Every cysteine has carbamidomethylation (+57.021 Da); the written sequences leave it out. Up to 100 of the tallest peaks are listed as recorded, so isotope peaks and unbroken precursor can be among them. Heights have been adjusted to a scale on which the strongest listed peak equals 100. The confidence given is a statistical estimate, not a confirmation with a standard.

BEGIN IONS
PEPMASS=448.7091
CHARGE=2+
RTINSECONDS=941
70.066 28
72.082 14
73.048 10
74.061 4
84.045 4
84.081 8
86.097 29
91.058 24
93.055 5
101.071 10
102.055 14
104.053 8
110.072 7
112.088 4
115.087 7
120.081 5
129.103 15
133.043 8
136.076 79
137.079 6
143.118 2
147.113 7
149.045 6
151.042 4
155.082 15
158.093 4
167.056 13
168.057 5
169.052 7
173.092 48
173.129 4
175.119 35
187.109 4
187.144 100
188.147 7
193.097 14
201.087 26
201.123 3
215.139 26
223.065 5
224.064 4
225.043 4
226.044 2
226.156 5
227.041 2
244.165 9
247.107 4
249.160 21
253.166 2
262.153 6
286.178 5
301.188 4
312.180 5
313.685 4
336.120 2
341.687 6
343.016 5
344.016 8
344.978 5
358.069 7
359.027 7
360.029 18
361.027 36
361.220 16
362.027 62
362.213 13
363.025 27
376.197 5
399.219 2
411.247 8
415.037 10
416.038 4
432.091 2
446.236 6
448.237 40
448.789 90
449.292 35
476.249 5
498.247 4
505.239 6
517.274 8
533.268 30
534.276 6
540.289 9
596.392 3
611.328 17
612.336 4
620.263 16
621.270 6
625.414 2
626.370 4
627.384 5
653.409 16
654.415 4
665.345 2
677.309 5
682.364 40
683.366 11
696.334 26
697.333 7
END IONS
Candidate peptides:
1. AEYGDVSR 99%
Mods: none
Molecular formula: C37H57N11O15
Monoisotopic mass: 895.4036 Da
Precursor mass error: +0.1 ppm
Matched intensity: 25%
Species: Frankia alni
Peak annotations: 175.12 = y1, 262.15 = y2, 361.22 = y3, 476.25 = y4, 533.27 = y5, 696.33 = y6, 201.09 = b2, 158.09 = y1-NH3, 173.09 = a2, 336.12 = int(YGD), 72.08 = immonium V, 84.05 = immonium E-H2O, 102.06 = immonium E, 112.09 = immonium R-NH3, 136.08 = immonium Y, 137.08 = immonium Y M+1, 534.28 = y5 M+1, 697.33 = y6 M+1

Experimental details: This sample is of Frankia alni ACN14a origin. The sample: strain: ACN14a. Protein cleavage by trypsin. Spectra were acquired on Q Exactive.